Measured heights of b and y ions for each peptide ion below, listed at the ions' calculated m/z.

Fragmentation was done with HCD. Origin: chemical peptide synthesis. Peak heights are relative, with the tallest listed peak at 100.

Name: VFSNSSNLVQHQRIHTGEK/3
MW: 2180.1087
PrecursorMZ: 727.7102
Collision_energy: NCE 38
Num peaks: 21
147.113 45 y1
247.144 100 b2
333.177 53 y3
334.176 11 b3
434.225 97 y4
571.283 43 y5
617.326 12 y10++
666.860 30 y11++
684.367 12 y6
723.402 15 y12++
780.424 45 y13++
823.940 45 y14++
840.469 39 y7
867.456 55 y15++
924.477 42 y16++
924.977 26 b16++
967.993 74 y17++
1041.527 11 y18++
1105.586 70 y9
1233.645 73 y10
1332.713 31 y11

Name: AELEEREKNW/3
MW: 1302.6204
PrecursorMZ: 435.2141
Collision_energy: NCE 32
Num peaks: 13
201.087 91 b2
205.097 61 y1
319.140 38 y2
366.693 5 y5++
431.214 31 y6++
447.235 10 y3
495.736 47 y7++
552.278 100 y8++
576.278 5 y4
616.799 13 y9++
732.379 23 y5
861.421 62 y6
990.464 76 y7

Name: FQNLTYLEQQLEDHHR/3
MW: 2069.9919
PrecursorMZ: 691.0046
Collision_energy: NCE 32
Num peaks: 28
175.119 36 y1
225.122 7 y3++
276.134 100 b2
312.178 38 y2
390.177 39 b3
449.237 46 y3
467.728 3 y7++
503.261 6 b4
531.757 8 y8++
564.264 30 y4
596.279 15 y9++
652.821 27 y10++
693.306 37 y5
734.352 34 y11++
767.372 5 b6
784.876 58 y12++
806.390 40 y6
841.418 20 y13++
880.418 3 b14++
898.440 52 y14++
934.449 23 y7
962.469 4 y15++
1062.508 25 y8
1137.557 5 b9
1191.550 32 y9
1304.634 17 y10
1467.698 10 y11
1568.745 10 y12

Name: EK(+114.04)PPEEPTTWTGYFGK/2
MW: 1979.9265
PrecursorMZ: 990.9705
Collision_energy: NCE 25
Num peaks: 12
204.134 1 y2
351.203 1 y3
372.188 13 b2
672.335 1 y6
756.854 2 y13++
805.380 100 y14++
824.378 1 b6
926.449 1 y15++
1157.563 6 y10
1286.605 2 y11
1512.701 3 y13
1609.753 19 y14

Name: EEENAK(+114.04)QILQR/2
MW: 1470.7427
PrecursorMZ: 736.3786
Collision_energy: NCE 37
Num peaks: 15
175.119 41 y1
259.092 21 b2
303.178 44 y2
388.135 4 b3
416.262 68 y3
450.275 3 y6++
485.793 3 y7++
502.178 2 b4
529.346 49 y4
573.215 4 b5
657.404 100 y5
899.542 59 y6
970.579 47 y7
1084.622 37 y8
1213.665 21 y9

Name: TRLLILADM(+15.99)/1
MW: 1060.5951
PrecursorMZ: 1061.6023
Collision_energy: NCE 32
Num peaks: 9
166.053 5 y1
258.156 6 b2
371.240 3 b3
465.201 2 y4
484.324 5 b4
597.408 7 b5
710.492 5 b6
781.529 9 b7
896.556 100 b8

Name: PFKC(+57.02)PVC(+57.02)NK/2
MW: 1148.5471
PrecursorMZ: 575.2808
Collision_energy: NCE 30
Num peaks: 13
147.113 39 y1
245.128 40 b2
261.156 9 y2
373.223 11 b3
421.186 28 y3
453.220 37 y7++
526.754 23 y8++
533.254 40 b4
617.308 100 y5
777.338 75 y6
905.433 73 y7
1003.449 6 b8
1052.502 32 y8

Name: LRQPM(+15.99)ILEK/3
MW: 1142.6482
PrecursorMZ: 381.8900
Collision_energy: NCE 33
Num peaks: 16
147.113 33 y1
199.629 7 b3++
248.156 6 b4++
270.192 25 b2
276.155 20 y2
321.673 5 b5++
373.709 3 y6++
378.215 1 b6++
389.239 22 y3
398.251 100 b3
495.304 2 b4
502.324 14 y4
515.789 4 y8++
642.339 15 b5
649.359 3 y5
755.423 4 b6

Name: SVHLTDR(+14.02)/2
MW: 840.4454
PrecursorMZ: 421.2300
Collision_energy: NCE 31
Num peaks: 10
187.108 4 b2
189.135 28 y1
304.162 3 y2
324.167 18 b3
328.180 100 y5++
377.714 3 y6++
405.209 39 y3
437.251 2 b4
518.293 66 y4
655.352 29 y5

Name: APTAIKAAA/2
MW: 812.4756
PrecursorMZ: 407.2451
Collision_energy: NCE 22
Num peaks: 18
161.092 2 y2
169.097 19 b2
270.145 7 b3
272.676 2 y6++
323.200 7 y7++
327.203 3 b7++
341.182 4 b4
360.224 6 y4
362.721 10 b8++
371.727 100 y8++
454.266 3 b5
473.308 16 y5
544.345 18 y6
582.361 1 b6
645.393 43 y7
653.398 3 b7
724.435 4 b8
742.446 4 y8

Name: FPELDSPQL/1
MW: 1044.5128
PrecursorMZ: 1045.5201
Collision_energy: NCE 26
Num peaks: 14
245.128 6 b2
260.160 4 y2
357.213 71 y3
374.171 14 b3
444.245 30 y4
487.255 15 b4
559.272 5 y5
602.282 44 b5
672.356 14 y6
689.314 100 b6
786.367 7 b7
801.399 4 y7
898.452 16 y8
914.425 31 b8

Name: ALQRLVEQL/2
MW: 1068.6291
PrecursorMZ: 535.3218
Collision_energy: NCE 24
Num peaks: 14
132.102 12 y1
185.128 15 b2
260.160 26 y2
313.187 6 b3
389.203 18 y3
405.745 18 b7++
469.288 9 b4
469.775 44 b8++
582.372 18 b5
681.441 100 b6
757.457 9 y6
810.483 85 b7
885.515 29 y7
938.542 41 b8

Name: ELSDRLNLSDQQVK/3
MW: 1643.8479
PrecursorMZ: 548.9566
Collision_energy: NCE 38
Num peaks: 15
147.113 59 y1
243.134 12 b2
246.181 43 y2
374.240 18 y3
502.298 37 y4
600.838 13 y10++
617.325 67 y5
658.352 12 y11++
701.868 72 y12++
704.357 100 y6
758.410 9 y13++
817.441 20 y7
828.421 13 b7
931.484 7 y8
1143.564 3 b10

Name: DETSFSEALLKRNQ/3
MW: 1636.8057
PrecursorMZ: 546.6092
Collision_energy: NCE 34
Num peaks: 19
147.076 100 y1
245.077 62 b2
329.703 3 y5++
346.124 7 b3
386.245 3 y6++
417.220 16 y3
421.764 13 y7++
486.285 10 y8++
529.801 52 y9++
545.315 22 y4
603.336 52 y10++
646.852 65 y11++
658.399 30 y5
697.375 89 y12++
771.484 20 y6
842.521 21 y7
971.563 9 y8
1058.595 14 y9
1205.664 4 y10